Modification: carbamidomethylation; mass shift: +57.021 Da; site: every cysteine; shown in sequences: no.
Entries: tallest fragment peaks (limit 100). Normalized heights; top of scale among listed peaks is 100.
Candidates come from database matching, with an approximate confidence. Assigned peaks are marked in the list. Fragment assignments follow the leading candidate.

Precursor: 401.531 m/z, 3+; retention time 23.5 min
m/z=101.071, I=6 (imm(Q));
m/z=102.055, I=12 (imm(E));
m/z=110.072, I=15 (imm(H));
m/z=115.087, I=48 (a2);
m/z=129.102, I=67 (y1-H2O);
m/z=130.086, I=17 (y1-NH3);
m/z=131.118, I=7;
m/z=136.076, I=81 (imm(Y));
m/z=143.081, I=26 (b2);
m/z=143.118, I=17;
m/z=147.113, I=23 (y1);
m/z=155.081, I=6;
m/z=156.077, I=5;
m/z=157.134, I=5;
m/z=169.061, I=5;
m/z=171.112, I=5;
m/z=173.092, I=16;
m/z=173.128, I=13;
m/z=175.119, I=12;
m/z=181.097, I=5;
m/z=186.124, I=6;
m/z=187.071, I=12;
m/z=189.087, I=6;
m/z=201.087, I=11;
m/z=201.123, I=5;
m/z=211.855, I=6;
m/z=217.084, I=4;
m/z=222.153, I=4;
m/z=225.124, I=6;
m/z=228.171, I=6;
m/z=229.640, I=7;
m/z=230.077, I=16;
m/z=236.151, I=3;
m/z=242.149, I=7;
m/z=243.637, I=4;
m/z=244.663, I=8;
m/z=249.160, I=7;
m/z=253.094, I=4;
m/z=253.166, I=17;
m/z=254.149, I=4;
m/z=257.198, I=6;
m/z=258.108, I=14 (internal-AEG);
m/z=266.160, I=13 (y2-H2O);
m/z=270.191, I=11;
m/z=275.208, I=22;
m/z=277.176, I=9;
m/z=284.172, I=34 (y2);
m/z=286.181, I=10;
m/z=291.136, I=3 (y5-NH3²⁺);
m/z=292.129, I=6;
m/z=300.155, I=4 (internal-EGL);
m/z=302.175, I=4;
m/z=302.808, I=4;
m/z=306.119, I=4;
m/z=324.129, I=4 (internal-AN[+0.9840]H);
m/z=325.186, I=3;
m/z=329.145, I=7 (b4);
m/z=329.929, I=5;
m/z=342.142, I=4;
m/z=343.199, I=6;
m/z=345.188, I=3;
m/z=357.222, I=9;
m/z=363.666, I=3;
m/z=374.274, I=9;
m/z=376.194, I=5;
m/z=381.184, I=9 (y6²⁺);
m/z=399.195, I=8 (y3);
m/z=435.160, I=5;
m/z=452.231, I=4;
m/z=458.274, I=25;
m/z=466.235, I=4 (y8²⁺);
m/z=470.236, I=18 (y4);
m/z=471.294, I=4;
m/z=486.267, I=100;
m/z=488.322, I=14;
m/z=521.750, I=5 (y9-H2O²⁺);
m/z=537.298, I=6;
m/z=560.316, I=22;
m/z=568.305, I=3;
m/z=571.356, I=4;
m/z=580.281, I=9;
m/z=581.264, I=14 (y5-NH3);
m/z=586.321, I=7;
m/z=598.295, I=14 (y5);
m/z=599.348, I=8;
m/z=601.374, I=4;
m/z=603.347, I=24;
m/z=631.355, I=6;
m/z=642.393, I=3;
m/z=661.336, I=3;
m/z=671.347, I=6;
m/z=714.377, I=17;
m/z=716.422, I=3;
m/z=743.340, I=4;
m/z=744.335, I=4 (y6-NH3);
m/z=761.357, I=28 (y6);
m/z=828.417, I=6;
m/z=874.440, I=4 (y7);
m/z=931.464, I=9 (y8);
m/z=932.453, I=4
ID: AAEGLYQAN[+0.9840]HK
Reliability: 99%
Alternative assignments: none
Modifications: deamidation on N9
Theoretical neutral mass: 1201.5728 Da
Explained intensity: 43%
Cleavages seen: 9 of 10
From protein: Metabotropic glycine receptor (Gpr158, D4A6L0)
Location: 1050-1060
Organism: Rattus norvegicus
Measured neutral mass: 1201.571 Da

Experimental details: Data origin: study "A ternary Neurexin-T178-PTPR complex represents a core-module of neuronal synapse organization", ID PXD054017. Organisms in this study: Mus musculus and Rattus norvegicus. Digest: trypsin.